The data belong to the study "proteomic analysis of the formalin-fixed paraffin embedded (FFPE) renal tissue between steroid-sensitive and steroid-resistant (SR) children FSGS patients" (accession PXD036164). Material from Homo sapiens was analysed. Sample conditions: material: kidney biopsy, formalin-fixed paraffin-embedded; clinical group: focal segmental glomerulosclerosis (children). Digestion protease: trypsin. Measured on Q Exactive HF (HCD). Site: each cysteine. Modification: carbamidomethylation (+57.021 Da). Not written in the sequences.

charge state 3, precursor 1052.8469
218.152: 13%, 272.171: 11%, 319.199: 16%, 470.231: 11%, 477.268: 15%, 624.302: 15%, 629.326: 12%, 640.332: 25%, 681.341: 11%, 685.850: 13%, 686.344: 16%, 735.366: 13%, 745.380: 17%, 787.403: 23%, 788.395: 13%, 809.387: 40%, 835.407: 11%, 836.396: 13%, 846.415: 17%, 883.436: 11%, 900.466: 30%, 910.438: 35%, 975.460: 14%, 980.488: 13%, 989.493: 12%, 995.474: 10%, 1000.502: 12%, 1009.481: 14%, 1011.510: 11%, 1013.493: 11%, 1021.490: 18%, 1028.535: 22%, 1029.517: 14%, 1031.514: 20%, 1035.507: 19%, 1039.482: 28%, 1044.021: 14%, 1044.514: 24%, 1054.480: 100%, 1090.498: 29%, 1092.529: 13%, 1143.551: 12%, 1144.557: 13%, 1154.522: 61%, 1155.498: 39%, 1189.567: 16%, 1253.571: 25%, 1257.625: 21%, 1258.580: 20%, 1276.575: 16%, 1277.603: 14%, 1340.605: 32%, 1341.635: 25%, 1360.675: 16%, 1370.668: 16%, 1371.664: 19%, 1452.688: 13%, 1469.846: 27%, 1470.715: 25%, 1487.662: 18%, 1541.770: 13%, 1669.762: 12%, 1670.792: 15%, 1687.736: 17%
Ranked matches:
1. KDPEGLFLQDNIVAEFSVDETGQM(+15.99)SATAK (confidence 0.99)
Modified residues: oxidation on M24
Chemical formula: C136H214N34O50S
Precursor mass error: +7.0 ppm
Bond coverage: 20 of 28
Taxon: Homo sapiens
Neutral mass: 3155.519 Da
Peak annotations: {"y2": 218.152, "y3": 319.199, "b4": 470.231, "y5": 477.268, "y6": 624.302, "b6": 640.332, "b12^2+": 685.850, "b7": 787.403, "y8": 809.387, "b8": 900.466, "y9": 910.438, "b9-17": 1011.510, "b9": 1028.535, "prec-64^3+": 1031.514, "y10": 1039.482, "y11-64": 1090.498, "b10": 1143.551, "b10 isotope": 1144.557, "y11": 1154.522, "y12-64": 1189.567, "y12": 1253.571, "b11": 1257.625, "b23-17^2+": 1258.580, "y13": 1340.605, "b12": 1370.668, "b12 isotope": 1371.664, "y14": 1487.662, "y16-18": 1669.762, "y16": 1687.736}